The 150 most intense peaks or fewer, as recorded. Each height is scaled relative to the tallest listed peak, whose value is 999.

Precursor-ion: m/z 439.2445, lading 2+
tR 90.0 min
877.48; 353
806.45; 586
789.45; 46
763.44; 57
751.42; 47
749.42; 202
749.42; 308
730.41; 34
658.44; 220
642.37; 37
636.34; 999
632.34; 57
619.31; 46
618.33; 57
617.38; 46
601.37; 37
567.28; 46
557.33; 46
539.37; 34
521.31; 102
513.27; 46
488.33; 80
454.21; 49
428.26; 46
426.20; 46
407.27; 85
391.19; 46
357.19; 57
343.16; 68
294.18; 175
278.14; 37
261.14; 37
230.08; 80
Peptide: AGIDNLFK (prob. 99%)
Modified residues: none; Monoisotopic mass: 876.4705 Da; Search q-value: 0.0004; Source protein: Mitochondrial import inner membrane translocase subunit TIM50 (timm50.S, A0A1L8F409); Position in protein: 189-196; Measured neutral mass: 876.474 Da; Residues the ladder does not order: F7-K8
Fragment matches:
y2+	294.18
y3+	407.27
y4+	521.31
y5+	636.34
y6+	749.42
y7+	806.45
y5-H2O+	618.33
y5-NH3+	619.31
b6-NH3+	567.28
p+	877.48
int(DN)	230.08

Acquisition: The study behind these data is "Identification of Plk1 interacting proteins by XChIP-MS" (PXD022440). Sample species: Xenopus laevis. The study asks which chromatin-bound and nuclear proteins interact with Polo-like kinase 1 during unperturbed DNA replication in Xenopus egg extracts. Sperm nuclei replicated in extract for 15 or 60 minutes were cross-linked, their chromatin was sheared, and it was immunoprecipitated with anti-Plk1 or pre-immune control serum before shotgun proteomics. Experimental condition: material: chromatin immunoprecipitate from sperm nuclei replicated in egg extract; extract: formaldehyde cross-linked chromatin immunoprecipitation, in-gel tryptic digest. Protease: trypsin. The data come from TripleTOF 4600.